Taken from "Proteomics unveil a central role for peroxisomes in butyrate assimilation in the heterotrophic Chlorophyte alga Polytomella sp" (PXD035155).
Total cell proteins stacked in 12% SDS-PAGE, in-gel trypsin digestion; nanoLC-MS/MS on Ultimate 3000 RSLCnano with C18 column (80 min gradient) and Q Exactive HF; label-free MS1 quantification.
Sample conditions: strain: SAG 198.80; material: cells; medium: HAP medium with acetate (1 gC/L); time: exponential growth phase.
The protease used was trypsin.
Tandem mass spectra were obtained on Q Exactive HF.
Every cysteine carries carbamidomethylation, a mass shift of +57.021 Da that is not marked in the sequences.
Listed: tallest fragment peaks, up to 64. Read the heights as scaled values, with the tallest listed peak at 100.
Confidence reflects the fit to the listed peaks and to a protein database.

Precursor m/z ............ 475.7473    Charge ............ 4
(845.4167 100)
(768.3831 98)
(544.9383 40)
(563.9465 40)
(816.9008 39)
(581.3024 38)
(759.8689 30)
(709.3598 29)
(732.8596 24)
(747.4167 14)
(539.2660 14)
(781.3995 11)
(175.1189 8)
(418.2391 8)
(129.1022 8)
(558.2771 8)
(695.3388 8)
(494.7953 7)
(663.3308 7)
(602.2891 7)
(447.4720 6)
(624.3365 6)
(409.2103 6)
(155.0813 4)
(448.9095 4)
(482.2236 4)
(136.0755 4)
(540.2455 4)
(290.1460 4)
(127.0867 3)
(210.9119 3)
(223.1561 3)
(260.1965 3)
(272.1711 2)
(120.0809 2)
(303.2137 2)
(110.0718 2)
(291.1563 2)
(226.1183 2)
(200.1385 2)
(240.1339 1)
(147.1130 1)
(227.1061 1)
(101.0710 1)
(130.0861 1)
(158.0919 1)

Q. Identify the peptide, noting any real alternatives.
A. LPGPASRPEGTQQYKDR
ID confidence: 99%

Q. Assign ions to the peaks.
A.
175.12	y1
290.15	y2
418.24	y3
581.30	y4
291.16	y4 2+
709.36	y5
732.86	y12 2+
768.38	y13 2+
816.90	y14 2+
544.94	y14 3+
845.42	y15 2+
563.95	y15 3+
447.47	y16 4+
158.09	y1-NH3
602.29	y10-H2O 2+
759.87	y13-NH3 2+
127.09	int(PG-CO)
155.08	int(PG)
226.12	int(GPA)
101.07	imm(Q)
136.08	imm(Y)